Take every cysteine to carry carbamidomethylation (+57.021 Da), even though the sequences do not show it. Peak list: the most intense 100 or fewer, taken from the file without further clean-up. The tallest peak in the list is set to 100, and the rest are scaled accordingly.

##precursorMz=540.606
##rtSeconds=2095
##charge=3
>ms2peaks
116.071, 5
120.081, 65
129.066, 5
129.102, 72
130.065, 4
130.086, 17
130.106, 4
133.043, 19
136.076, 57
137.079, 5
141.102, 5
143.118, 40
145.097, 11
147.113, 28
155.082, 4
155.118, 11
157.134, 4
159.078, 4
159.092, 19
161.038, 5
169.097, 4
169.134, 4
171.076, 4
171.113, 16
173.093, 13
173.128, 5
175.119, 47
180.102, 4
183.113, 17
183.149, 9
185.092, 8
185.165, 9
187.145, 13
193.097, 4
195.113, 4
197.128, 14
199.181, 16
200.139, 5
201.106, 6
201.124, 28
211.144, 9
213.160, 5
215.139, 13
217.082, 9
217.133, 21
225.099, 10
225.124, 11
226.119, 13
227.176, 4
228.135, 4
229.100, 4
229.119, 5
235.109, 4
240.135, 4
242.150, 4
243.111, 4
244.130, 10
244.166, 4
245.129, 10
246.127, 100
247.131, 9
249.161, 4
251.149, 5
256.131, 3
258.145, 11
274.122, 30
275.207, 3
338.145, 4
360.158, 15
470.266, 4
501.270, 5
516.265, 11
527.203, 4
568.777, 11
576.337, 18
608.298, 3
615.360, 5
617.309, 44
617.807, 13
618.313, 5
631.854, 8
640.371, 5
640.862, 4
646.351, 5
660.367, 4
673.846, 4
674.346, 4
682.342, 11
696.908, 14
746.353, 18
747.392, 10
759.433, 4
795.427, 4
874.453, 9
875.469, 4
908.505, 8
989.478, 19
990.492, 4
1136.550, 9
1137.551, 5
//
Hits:
1. CILPFDKETGFHR [near certain]
Modifications: only the fixed ones
Elemental formula: C73H110N20O20S
Share of listed intensity explained: 35%
Bonds covered: 8 of 12
Protein match: SRA stem-loop-interacting RNA-binding protein, mitochondrial (SLIRP, Q9GZT3)
Residues: 48-60
Protein's organism: Homo sapiens
Observed mass: 1618.796 Da
Order taken from the database: C1-I2, L3-P4, G10-H12
Fragment annotation: Imm-F = 120.081 | a1 = 133.043 | y1 = 175.119 | a2 = 246.127 | a2 isotope = 247.131 | b2 = 274.122 | internal-PFD = 360.158 | y4 = 516.265 | y9++ = 568.777 | y10-H2O++ = 608.298 | y5 = 617.309 | y5 isotope = 618.313 | y11++ = 673.846 | y11++ isotope = 674.346 | b6 = 746.353 | b7 = 874.453 | y8 = 989.478 | y9 = 1136.550 | y9 isotope = 1137.551

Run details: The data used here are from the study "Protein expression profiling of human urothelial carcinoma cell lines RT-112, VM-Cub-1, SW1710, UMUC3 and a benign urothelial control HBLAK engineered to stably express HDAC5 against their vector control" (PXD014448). Sample species: Homo sapiens. Sample conditions: strain: UM-UC-3; material: cultured cells; genotype: empty vector control; health: urothelial carcinoma; medium: DMEM GlutaMAX with 10% fetal calf serum. The enzyme used for digestion was trypsin. Note that the data were acquired on Q Exactive with HCD fragmentation.